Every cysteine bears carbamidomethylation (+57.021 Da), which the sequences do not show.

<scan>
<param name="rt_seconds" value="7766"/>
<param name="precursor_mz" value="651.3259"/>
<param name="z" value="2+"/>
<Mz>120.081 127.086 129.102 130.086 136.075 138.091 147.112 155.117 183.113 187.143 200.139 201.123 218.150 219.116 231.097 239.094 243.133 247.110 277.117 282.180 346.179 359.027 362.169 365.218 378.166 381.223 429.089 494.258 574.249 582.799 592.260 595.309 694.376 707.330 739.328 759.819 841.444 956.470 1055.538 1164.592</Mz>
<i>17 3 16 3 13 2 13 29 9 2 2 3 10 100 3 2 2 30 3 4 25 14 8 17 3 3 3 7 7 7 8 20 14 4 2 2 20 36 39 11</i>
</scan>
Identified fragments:
147.11 y1
218.15 y2
365.22 y3
494.26 y4
595.31 y5
694.38 y6
841.44 y7
956.47 y8
1055.54 y9
247.11 b2
346.18 b3
129.10 y1-H2O
130.09 y1-NH3
200.14 y2-H2O
201.12 y2-NH3
183.11 b2-CH4SO
282.18 b3-CH4SO
219.12 a2
231.10 TE internal
277.12 EF internal
362.17 VDF internal
378.17 TEF internal
120.08 imm F
Peptide call: M(+15.99)VVDFVTEFAK, almost certain
Molecular formula: C60H92N12O18S | Error: -0.1 ppm | Backbone bonds with an ion: 9 of 10 | Precursor neutral mass: 1300.637 Da | Order taken from the database: M1-V2

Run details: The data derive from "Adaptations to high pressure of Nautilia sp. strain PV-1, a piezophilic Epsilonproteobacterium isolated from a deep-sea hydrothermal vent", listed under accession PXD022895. In terms of species, the sample is from Nautilia sp. PV-1. The study examines how hydrostatic pressure affects protein expression in a piezophilic, thermophilic, chemolithoautotrophic deep-sea vent bacterium. Cells were grown in a high-pressure continuous culture at high pressure (20 MPa) and low pressure, and in low-pressure batch culture, and compared by label-free spectral-counting proteomics with two biological and two technical replicates. Cells lysed in Laemmli buffer with sonication and urea, SDS-PAGE gel bands trypsin-digested, peptides desalted on a precolumn and separated on a 75 µm nano column; label-free spectral counting on Q Exactive HF with nanoelectrospray. Digested with trypsin. Source instrument: Q Exactive HF.